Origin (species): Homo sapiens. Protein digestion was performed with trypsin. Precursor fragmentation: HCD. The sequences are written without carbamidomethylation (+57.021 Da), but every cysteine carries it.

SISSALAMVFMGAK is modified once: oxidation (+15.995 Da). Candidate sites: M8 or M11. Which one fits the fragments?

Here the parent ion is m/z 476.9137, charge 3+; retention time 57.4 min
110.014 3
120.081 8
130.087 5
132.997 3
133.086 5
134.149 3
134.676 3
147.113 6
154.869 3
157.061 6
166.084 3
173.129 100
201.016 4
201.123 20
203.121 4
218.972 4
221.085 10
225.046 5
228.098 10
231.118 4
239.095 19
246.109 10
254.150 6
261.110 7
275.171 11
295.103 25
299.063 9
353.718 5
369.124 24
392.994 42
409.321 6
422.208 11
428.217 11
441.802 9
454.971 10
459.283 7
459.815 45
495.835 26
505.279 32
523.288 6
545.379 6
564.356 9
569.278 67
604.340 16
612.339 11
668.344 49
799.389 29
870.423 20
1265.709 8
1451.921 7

A modification at M11 accounts for y(4) at 422.208, y(5) at 569.278 and y(6) at 668.344, whereas one at M8 does not. Modification site M11, peptide SISSALAMVFM[Oxidation]GAK.

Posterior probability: 0.99
Fragment annotation:
F immonium: 120.081
y(1)-NH3: 130.087
y(1): 147.113
a(2): 173.129
b(2): 201.123
internal-MV-CO: 203.121
internal-SSA-H2O: 228.098
internal-MV: 231.118
internal-SSA: 246.109
y(3): 275.171
y(4): 422.208
b(5)-H2O: 428.217
y(5)-CH4SO: 505.279
y(5): 569.278
b(7)-H2O: 612.339
y(6): 668.344
y(7): 799.389
y(8): 870.423